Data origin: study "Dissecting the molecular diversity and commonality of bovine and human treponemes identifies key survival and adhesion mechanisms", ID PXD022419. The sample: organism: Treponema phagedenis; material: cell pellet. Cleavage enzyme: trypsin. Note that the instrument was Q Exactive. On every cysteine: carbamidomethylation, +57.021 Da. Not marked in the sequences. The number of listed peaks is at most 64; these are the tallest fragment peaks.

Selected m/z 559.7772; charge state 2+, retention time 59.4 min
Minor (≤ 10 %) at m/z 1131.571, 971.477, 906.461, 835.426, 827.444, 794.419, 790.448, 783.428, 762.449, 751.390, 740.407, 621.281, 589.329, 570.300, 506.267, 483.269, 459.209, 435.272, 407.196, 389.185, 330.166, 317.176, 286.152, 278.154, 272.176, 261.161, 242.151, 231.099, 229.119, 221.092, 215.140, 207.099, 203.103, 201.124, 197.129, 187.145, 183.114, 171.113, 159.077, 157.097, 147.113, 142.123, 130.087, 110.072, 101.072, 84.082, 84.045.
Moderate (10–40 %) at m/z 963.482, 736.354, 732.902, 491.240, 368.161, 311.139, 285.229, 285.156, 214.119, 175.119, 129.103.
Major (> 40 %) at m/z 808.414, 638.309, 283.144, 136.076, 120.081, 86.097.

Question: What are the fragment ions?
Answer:
- y1, 175.12
- y4, 491.24
- y5, 638.31
- y6, 751.39
- y7, 808.41
- y8, 971.48
- b2, 311.14
- b3, 368.16
- y2-17, 286.15
- y5-17, 621.28
- a2, 283.14
- internal GI, 171.11
- internal YG, 221.09
- internal IF, 261.16
- Imm-Q-17, 84.05
- Imm-L/I, 86.10
- Imm-Q, 101.07
- Imm-F, 120.08
- Imm-Y, 136.08

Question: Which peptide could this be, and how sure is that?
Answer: FYGIFGMQR
How sure: 99%

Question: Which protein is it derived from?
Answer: Lipoprotein signal peptidase (lspA, A0AAE6IWE1, Treponema phagedenis), residues 135 to 143.

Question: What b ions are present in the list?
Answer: b2 and b3.